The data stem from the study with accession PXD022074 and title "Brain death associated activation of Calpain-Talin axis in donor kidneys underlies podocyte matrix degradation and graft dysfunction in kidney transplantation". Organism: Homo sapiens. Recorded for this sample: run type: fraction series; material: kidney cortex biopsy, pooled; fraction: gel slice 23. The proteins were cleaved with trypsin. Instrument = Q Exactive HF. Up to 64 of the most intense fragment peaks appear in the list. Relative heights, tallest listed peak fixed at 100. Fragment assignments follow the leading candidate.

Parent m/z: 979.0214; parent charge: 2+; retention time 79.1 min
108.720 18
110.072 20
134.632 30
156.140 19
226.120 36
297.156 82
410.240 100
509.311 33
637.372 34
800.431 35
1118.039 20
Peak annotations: 226.12 (b2) | 297.16 (b3) | 410.24 (b4) | 509.31 (b5) | 637.37 (b6) | 800.43 (b7)
Hits:
1. [Delta:H(2)C(2)]-AQALVQYLEEPLTQVAAS (confidence 0.40)